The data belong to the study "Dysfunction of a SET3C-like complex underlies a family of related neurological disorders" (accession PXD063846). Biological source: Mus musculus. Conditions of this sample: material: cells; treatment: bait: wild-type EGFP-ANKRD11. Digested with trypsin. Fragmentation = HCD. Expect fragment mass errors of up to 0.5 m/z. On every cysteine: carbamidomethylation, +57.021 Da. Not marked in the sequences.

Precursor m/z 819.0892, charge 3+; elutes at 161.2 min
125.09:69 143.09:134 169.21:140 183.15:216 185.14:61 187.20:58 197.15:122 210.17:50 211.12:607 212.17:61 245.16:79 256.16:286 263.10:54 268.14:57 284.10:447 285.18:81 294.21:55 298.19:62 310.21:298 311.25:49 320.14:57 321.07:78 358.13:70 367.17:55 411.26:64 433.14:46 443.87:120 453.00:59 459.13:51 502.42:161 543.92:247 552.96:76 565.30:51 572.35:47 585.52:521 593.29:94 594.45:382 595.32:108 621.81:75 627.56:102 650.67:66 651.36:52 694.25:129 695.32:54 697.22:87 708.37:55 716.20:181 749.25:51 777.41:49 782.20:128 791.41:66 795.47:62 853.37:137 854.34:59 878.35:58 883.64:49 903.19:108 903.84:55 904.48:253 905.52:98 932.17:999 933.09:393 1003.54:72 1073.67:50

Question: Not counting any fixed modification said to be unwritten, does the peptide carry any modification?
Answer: None to report.

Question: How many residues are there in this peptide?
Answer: 21 residues in total.

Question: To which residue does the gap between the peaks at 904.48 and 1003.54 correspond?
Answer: The observed gap, 99.06, agrees with the residue mass of valine (V), 99.07.

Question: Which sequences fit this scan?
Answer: LPVPWPTLVTTFSYGVQCFSR (confident)

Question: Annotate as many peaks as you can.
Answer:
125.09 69 unknown
143.09 134 unknown
169.21 140 unknown
183.15 216 a2
185.14 61 unknown
187.20 58 unknown
197.15 122 unknown
210.17 50 unknown
211.12 607 b2
212.17 61 unknown
245.16 79 y2-NH3
256.16 286 unknown
263.10 54 unknown
268.14 57 unknown
284.10 447 unknown
285.18 81 unknown
294.21 55 unknown
298.19 62 unknown
310.21 298 b3
311.25 49 unknown
320.14 57 unknown
321.07 78 unknown
358.13 70 unknown
367.17 55 unknown
411.26 64 unknown
433.14 46 unknown
443.87 120 unknown
453.00 59 unknown
459.13 51 unknown
502.42 161 b9++
543.92 247 b10-H2O++
552.96 76 b10++
565.30 51 a5
572.35 47 unknown
585.52 521 unknown
593.29 94 b5
594.45 382 b11-H2O++
595.32 108 unknown
621.81 75 unknown
627.56 102 unknown
650.67 66 unknown
651.36 52 unknown
694.25 129 unknown
695.32 54 unknown
697.22 87 y5
708.37 55 unknown
716.20 181 unknown
749.25 51 unknown
777.41 49 unknown
782.20 128 unknown
791.41 66 b7
795.47 62 unknown
853.37 137 y7
854.34 59 y7 13C
878.35 58 unknown
883.64 49 y15++
903.19 108 unknown
903.84 55 unknown
904.48 253 b8
905.52 98 b8 13C
932.17 999 y16++
933.09 393 unknown
1003.54 72 b9
1073.67 50 y18++

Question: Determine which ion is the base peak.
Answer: The peak at m/z 932.17 is assigned to y16++, which represents the last 16 residues (PTLVTTFSYGVQCFSR), charge 2+.

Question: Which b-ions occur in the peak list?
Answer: b2, b3, b5, b7, b8, b9 and b10.

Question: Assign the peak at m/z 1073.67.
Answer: m/z 1073.67 is y18++: the last 18 residues (PWPTLVTTFSYGVQCFSR), charge 2+.

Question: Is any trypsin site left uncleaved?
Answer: Zero.